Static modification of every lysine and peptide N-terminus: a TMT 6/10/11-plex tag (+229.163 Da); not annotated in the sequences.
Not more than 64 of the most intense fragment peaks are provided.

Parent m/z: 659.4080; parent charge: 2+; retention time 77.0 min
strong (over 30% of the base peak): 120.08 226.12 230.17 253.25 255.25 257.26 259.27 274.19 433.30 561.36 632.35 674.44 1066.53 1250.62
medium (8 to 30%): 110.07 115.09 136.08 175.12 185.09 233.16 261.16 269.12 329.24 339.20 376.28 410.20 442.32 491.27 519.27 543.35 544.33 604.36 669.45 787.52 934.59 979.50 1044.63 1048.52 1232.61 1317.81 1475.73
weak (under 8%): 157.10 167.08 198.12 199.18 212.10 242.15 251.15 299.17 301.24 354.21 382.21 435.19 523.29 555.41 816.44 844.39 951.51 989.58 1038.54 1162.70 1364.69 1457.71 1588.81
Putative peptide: VIINIFDVR
How sure: 99%
Other contenders: none found
Modified residues: only the fixed ones; Monoisotopic mass: 1316.8019 Da; Precursor mass error: -0.4 ppm; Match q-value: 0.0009; From protein: Eukaryotic translation initiation factor 3 subunit B (KIW84_051174, A0A9D4WLU4); Location: 285-293; Organism: Pisum sativum; Order taken from the database: I5-D7
Assigned peaks: 175.12: y1, 274.19: y2, 382.21: y6^2, 989.58: y8, 329.24: b1, 442.32: b2, 555.41: b3, 669.45: b4, 1044.63: b7, 301.24: a1, 1317.81: precursor, 120.08: immonium F, 230.17: intact tag

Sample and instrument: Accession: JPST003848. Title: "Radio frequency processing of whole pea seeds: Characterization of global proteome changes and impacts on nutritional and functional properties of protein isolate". Material from Lathyrus oleraceus subsp. oleraceus was analysed. Conditions of this sample: material: seed protein isolate. enzyme=trypsin. Measurements were performed with Q Exactive as the instrument.